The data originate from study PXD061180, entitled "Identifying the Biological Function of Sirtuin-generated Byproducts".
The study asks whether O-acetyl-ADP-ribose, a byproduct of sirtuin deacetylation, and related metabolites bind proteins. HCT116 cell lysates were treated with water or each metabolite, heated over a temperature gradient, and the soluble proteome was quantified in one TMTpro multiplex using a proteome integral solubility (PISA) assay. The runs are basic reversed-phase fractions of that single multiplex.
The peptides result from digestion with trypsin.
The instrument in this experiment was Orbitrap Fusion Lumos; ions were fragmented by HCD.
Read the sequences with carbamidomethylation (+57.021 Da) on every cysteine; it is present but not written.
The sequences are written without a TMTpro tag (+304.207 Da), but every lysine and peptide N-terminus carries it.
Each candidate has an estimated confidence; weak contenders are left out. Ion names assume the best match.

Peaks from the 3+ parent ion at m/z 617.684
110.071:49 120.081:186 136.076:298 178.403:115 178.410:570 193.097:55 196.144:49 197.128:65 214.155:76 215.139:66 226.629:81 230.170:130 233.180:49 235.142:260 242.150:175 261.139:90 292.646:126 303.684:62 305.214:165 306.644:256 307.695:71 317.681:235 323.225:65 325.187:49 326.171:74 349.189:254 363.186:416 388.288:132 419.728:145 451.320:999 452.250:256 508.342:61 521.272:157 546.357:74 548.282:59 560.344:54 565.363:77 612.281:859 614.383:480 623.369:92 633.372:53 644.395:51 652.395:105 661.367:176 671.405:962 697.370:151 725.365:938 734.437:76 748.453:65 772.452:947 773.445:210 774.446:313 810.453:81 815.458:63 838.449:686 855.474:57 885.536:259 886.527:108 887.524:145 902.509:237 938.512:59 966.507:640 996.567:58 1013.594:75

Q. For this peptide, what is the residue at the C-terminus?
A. It is lysine (K).

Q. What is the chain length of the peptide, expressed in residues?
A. Residues: 10.

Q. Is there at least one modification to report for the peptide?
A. Yes, the peptide bears oxidation on M1.

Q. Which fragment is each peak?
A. 136.076 -> imm(Y) | 197.128 -> int. IT-H2O | 214.155 -> int. LQ-CO | 215.139 -> int. IT | 242.150 -> int. LQ | 305.214 -> intact tag | 307.695 -> y2^2 | 451.320 -> y1 | 452.250 -> b1 | 548.282 -> b2-CH4SO | 612.281 -> b2 | 614.383 -> y2 | 661.367 -> b3-CH4SO | 671.405 -> y3 | 697.370 -> a3 | 725.365 -> b3 | 772.452 -> y4 | 774.446 -> b4-CH4SO | 810.453 -> a4 | 838.449 -> b4 | 885.536 -> y5 | 902.509 -> b5-CH4SO | 938.512 -> a5 | 966.507 -> b5 | 996.567 -> y6-NH3 | 1013.594 -> y6

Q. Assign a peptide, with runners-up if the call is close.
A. M[+15.9949]CLLQITGYK
Confidence: 0.99
Not ruled out: none in contention

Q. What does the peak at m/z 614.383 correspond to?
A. Identity of m/z 614.383: y2 - the last 2 residues (YK), charge 1+.